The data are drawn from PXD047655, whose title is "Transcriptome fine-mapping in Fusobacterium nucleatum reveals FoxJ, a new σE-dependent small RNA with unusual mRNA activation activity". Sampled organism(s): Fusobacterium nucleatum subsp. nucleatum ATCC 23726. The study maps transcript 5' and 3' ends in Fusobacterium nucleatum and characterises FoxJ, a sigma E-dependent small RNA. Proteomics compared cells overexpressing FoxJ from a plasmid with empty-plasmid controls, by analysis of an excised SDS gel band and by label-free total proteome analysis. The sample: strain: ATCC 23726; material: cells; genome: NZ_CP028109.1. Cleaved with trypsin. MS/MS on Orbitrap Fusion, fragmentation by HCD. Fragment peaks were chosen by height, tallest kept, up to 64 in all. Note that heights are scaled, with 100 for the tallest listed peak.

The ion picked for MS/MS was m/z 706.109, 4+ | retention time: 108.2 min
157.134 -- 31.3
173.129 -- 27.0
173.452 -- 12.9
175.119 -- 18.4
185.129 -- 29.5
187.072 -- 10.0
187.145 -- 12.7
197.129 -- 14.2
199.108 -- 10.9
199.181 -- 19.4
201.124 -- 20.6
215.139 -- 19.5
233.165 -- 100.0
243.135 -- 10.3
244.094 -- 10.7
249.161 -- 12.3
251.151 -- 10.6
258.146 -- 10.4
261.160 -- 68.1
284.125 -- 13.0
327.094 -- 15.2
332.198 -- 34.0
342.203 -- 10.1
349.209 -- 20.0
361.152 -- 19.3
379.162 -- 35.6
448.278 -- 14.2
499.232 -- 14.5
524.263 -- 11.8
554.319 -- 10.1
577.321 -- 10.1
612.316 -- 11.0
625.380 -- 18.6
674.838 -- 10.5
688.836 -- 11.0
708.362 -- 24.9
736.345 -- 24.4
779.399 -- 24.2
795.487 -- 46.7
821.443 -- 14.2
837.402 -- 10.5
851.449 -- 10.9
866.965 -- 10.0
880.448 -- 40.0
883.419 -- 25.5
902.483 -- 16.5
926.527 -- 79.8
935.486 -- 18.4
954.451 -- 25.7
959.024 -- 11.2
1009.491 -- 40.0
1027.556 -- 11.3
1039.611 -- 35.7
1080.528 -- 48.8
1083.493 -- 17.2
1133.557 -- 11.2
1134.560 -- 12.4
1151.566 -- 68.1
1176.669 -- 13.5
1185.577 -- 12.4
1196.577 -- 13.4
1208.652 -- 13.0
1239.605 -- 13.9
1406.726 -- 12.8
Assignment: ADGYPTYHLANIVDDHLMGITHVIR
Assignment confidence: high, 99%
Modifications: none
Chemical formula: C126H193N35O37S
Theoretical neutral mass: 2820.4017 Da
Matched intensity: 23%
Bond coverage: 13 of 24
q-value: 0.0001
Protein: Glutamate--tRNA ligase (gltX, Q8RDZ8)
Position in protein: 194-218
Fragment assignments:
  175.119 y1
  187.072 b2
  244.094 b3
  499.232 PTYH internal
  612.316 PTYHL internal
  625.380 y5
  795.487 y7
  866.965 y15^2
  902.483 y16^2
  926.527 y8
  959.024 y17^2
  1027.556 y18^2
  1039.611 y9
  1176.669 y10
  1406.726 y12
Likely co-fragmented peptide: LFAAETAMEVTTK/2 at m/z 706.36, with b2 261.160, b3 332.198, y3 349.209, y4 448.278, y5 577.321, y6 708.362, y7 779.399, y8 880.448, y9 1009.491, y10 1080.528, y11 1151.566